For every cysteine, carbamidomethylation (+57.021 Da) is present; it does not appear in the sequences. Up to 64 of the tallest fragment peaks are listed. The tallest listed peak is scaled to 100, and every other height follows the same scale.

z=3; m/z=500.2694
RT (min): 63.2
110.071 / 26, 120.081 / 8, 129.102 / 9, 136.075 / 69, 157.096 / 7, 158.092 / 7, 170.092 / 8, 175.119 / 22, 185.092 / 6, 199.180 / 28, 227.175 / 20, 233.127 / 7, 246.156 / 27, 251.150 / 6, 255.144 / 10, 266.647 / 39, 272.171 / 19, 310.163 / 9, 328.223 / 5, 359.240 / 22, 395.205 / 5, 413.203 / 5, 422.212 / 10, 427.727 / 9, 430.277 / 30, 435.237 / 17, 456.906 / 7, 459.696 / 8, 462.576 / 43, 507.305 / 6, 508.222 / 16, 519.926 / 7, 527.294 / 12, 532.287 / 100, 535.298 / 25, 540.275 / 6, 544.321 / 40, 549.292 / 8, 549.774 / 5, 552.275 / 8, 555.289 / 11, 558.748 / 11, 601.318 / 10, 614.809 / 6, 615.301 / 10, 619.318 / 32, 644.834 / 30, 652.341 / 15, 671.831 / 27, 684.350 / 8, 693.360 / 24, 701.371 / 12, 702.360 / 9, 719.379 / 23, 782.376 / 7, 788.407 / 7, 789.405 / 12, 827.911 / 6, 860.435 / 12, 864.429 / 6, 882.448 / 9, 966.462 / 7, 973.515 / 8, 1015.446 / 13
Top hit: ITLTSEGSIKM[Oxidation]FR
P(correct): 70%
Alternative assignments: IIYHAPRAEICR [10%]
Peak labels for the leading candidate: 175.12: y1+, 427.73: y7++, 693.36: y12++, 462.58: y12+++, 328.22: b3+, 702.36: b7+, 789.41: b8+, 158.09: y1-NH3+, 966.46: y8-NH3+, 684.35: b7-H2O+, 120.08: imm(F)
Probable second peptide in the scan: NGLHLPSYSPYPR [z=3] - 272.17: y2+, 422.21: b4+, 435.24: y3+, 532.29: y4+, 535.30: b5+, 619.32: y5+, 719.38: b7+, 882.45: b8+

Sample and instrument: The protease here was trypsin. Mass spectrometer: Orbitrap Exploris 480. Fragmentation method: HCD.